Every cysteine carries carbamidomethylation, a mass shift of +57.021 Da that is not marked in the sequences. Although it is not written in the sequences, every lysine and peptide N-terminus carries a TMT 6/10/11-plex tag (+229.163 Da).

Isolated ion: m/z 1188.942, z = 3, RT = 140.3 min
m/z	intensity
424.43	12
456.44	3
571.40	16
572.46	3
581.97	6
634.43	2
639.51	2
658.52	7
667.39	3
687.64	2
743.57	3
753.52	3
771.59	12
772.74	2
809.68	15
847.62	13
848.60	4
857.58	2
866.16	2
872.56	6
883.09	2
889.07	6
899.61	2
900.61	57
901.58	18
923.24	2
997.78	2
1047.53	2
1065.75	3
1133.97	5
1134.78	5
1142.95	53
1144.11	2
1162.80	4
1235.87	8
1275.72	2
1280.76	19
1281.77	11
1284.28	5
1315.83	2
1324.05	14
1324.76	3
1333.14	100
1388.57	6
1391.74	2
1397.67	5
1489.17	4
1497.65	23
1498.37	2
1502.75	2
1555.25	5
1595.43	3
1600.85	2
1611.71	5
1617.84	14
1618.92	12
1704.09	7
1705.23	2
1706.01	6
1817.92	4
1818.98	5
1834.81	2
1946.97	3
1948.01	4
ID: LLDSLEPPGEPGPSTN[+0.9840]IPENDTVDGREEK
Confidence: strong, 90%
Close rivals: none
Modifications: deamidation on N16 | Molecular formula: C147[13C]8H248N36[15N]2O57 | Explained intensity: 80% | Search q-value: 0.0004 | Organism: Homo sapiens | Observed mass: 3563.804 Da | Residues the ladder does not order: G9-E10, P11-S14, T15-N16, P18-E19, N20-D21, T22-D24, G25-R26
Identified fragments:
424.43	12	y5++
456.44	3	b2+
571.40	16	b3+
572.46	3	b3+ isotope
581.97	6	y8++
634.43	2	y3+
639.51	2	?
658.52	7	b4+
667.39	3	?
687.64	2	?
743.57	3	a5+
753.52	3	b5-H2O+
771.59	12	b5+
772.74	2	b5+ isotope
809.68	15	y12++
847.62	13	y5+
848.60	4	y5+ isotope
857.58	2	?
866.16	2	y13++
872.56	6	a6+
883.09	2	?
889.07	6	?
899.61	2	?
900.61	57	b6+
901.58	18	b6+ isotope
923.24	2	?
997.78	2	b7+
1047.53	2	?
1065.75	3	?
1133.97	5	?
1134.78	5	?
1142.95	53	y19++
1144.11	2	?
1162.80	4	y8+
1235.87	8	y21++
1275.72	2	?
1280.76	19	b10+
1281.77	11	b10+ isotope
1284.28	5	?
1315.83	2	?
1324.05	14	?
1324.76	3	?
1333.14	100	y23++
1388.57	6	?
1391.74	2	y10+
1397.67	5	y24++
1489.17	4	?
1497.65	23	y26++
1498.37	2	?
1502.75	2	?
1555.25	5	y27++
1595.43	3	b28++
1600.85	2	?
1611.71	5	y28++
1617.84	14	y12+
1618.92	12	?
1704.09	7	?
1705.23	2	?
1706.01	6	?
1817.92	4	b16-NH3+
1818.98	5	b16-NH3+ isotope
1834.81	2	?
1946.97	3	y15+
1948.01	4	?

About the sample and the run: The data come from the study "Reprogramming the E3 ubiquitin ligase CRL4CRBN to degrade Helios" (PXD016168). Species: Homo sapiens. Conditions of this sample: run type: fraction series; strain: Jurkat; material: cells; health: T-cell acute lymphoblastic leukemia cell line; time: 4 hours; tmt channels: vehicle (DMSO) x3, ALV1 1 µM, ALV2 1 µM; fraction: 12. Digestion enzyme: trypsin. Acquired on Orbitrap Fusion Lumos with CID. Fragment m/z values are accurate only to about 0.5.